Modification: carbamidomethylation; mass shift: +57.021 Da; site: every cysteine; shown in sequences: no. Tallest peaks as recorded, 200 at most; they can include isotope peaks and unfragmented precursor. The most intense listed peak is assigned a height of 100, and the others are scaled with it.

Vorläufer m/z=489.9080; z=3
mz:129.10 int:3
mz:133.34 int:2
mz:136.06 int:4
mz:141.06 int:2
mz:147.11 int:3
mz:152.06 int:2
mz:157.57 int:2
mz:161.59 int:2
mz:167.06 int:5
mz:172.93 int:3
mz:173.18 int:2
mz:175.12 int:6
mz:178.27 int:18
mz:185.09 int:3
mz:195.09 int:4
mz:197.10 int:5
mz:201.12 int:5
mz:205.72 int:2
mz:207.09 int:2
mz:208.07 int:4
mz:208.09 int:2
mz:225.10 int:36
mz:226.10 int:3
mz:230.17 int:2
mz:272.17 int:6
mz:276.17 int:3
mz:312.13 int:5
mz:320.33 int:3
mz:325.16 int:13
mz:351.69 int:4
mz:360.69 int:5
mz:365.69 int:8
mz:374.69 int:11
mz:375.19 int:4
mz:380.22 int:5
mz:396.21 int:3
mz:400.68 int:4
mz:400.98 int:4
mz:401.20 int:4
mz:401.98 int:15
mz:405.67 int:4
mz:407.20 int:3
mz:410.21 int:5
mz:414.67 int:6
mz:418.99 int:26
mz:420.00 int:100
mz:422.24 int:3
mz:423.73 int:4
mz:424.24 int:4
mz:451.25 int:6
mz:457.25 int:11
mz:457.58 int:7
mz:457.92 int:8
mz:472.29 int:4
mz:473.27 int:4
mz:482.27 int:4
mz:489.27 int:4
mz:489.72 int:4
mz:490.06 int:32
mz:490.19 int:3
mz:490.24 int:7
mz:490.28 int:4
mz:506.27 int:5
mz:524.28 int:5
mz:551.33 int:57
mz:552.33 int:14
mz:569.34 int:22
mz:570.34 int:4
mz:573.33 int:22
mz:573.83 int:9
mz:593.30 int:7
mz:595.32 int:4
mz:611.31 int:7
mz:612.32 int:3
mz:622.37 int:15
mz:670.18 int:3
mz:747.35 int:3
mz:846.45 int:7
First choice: SHSLVSHAPS(ph)IPR
Confidence: 98%
Modifications: phosphorylation on S10
Formula: C60H99N20O21P
Theoretical neutral mass: 1466.7031 Da
Intensity explained: 47%
Observed mass: 1466.702 Da
Order not fixed by the main ion series: S1-H2, L4-V5, P9-I11
Fragment assignments:
* 175.12 = y1
* 272.17 = y2
* 325.16 = y5++
* 225.10 = b2
* 312.13 = b3
* 524.28 = b5
* 611.31 = b6
* 374.69 = b7++
* 410.21 = b8++
* 551.33 = y5-H3PO4
* 276.17 = y5-H3PO4++
* 622.37 = y6-H3PO4
* 380.22 = y7-H3PO4++
* 846.45 = y8-H3PO4
* 423.73 = y8-H3PO4++
* 473.27 = y9-H3PO4++
* 573.33 = y11-H3PO4++
* 207.09 = b2-H2O
* 407.20 = b4-H2O
* 506.27 = b5-H2O
* 593.30 = b6-H2O
* 365.69 = b7-H2O++
* 401.20 = b8-H2O++
* 197.10 = a2
* 457.25 = precursor-H3PO4+++
* 201.12 = int(SL)
* 226.10 = b2 isotope
* 375.19 = b7++ isotope
* 457.58 = precursor-H3PO4+++ isotope
* 457.92 = precursor-H3PO4+++ 2nd isotope
* 552.33 = y5-H3PO4 isotope
* 573.83 = y11-H3PO4++ isotope
* 612.32 = b6 isotope

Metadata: The study covers Saccharomyces cerevisiae and Homo sapiens. Conditions of this sample: extract: phosphopeptides (Fe(III)-IMAC enrichment). Mass spectrometer used: Orbitrap Fusion Lumos.